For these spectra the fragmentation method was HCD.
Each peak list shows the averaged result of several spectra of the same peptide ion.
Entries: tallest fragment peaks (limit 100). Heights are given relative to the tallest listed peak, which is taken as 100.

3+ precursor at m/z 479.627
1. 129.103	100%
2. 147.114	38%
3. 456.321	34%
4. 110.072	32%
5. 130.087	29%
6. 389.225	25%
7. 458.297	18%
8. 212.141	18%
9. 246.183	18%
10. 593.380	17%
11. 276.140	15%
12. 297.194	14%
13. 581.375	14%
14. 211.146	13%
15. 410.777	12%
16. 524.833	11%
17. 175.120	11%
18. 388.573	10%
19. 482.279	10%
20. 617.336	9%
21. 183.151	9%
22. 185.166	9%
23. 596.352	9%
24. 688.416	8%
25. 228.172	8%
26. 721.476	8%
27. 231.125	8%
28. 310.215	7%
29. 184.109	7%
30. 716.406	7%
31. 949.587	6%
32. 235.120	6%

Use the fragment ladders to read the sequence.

The precursor is at m/z 479.627, its charge is 3+, and its neutral mass is 1435.859 Da.

From a start of water plus a proton (19.018), the y ions read from the C-terminal end:
y1 147.114: +128.096 = K
y2 246.183: +99.069 = V
y4 456.321: +210.138 = a gap (could be L/I + P, in either order)
y5 593.380: +137.059 = H
y6 721.476: +128.096 = K
y8 949.587: +228.111 = a gap (could be D + L/I, or E + V, or M + P, in either order)
Last y -> MH+ (whole peptide): 487.28 = an unresolved gap

The b-ion series, read from the N-terminus, with a start of 1.007 (one proton):
b2 276.140: +275.133 = a gap (could be F + Q, or K + M(+15.99), in either order)
b3 389.225: +113.085 = L/I
b5 617.336: +228.111 = a gap (could be D + L/I, or E + V, or M + P, in either order)
b6 716.406: +99.070 = V

Given the precursor mass, the b ion at 389.225 and the y ion at 949.587 break bonds that are 99.06 apart: V
Given the precursor mass, the b ion at 617.336 and the y ion at 949.587 break bonds that are 129.05 apart: E

Reading, N- to C-terminus: <gap 275.133>LVEVKH<gap 210.138>VK (unresolved stretches are given as masses). Leu and Ile weigh the same, so both are written L.

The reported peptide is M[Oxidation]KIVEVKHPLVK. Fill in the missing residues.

M[Oxidation]K accounts for the 275.133 gap (calc. 275.130).
PL accounts for the 210.138 gap (calc. 210.137).
Calculated mass 1435.858 Da; observed 1435.859 Da.

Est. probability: 99%
Ions assigned: 110.072 (H immonium); 129.103 (y1-H2O); 130.087 (y1-NH3); 147.114 (y1); 183.151 (int. PL-CO); 211.146 (int. PL); 212.141 (b2-CH4SO); 228.172 (y2-H2O); 235.120 (int. HP); 246.183 (y2); 276.140 (b2); 297.194 (y5^2+); 310.215 (int. PLV); 389.225 (b3); 410.777 (y7^2+); 456.321 (y4); 458.297 (precursor-CH4SO^3+); 482.279 (b8-H2O^2+); 524.833 (y9^2+); 581.375 (y10^2+); 593.380 (y5); 596.352 (b10^2+); 617.336 (b5); 688.416 (a6); 716.406 (b6); 721.476 (y6); 949.587 (y8)